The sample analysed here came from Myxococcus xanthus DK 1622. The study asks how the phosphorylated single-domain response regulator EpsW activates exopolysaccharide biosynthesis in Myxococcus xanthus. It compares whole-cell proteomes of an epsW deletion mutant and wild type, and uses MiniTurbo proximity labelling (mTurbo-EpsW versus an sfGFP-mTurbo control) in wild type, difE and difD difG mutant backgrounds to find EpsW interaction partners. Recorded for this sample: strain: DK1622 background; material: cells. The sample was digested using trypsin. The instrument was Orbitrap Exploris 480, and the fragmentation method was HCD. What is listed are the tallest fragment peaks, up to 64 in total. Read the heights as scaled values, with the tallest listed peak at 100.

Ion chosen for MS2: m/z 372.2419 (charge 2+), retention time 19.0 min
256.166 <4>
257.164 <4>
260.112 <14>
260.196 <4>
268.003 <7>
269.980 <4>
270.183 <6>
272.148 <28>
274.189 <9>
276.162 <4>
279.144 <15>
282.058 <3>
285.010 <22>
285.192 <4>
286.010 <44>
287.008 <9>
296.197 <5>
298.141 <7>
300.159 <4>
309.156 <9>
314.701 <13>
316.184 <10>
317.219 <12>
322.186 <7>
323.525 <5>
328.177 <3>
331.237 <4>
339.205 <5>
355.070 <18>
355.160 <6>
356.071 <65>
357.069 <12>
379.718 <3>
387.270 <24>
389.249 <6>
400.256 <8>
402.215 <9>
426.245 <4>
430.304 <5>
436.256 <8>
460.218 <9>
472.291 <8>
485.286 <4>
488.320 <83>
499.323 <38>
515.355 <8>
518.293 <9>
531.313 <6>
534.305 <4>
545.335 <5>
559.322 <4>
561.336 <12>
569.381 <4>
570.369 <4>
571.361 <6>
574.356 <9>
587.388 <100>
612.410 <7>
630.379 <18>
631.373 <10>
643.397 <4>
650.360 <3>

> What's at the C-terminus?
Arginine (R).

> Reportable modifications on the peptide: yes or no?
No, none.

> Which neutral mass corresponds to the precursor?
The expression (m/z − 1.00728) × 2 evaluates to 742.469 Da.

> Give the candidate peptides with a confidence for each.
GVVTLVR, highly likely

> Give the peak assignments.
b3 at 256.166; y2-NH3 at 257.164; y2 at 274.189; y5-H2O^2 at 285.192; b4-H2O at 339.205; y3 at 387.270; y4 at 488.320; y5-H2O at 569.381; y5 at 587.388

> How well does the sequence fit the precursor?
Theory gives m/z 372.2423; the error is then -1.2 ppm.

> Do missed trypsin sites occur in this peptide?
Missed cleavages: none.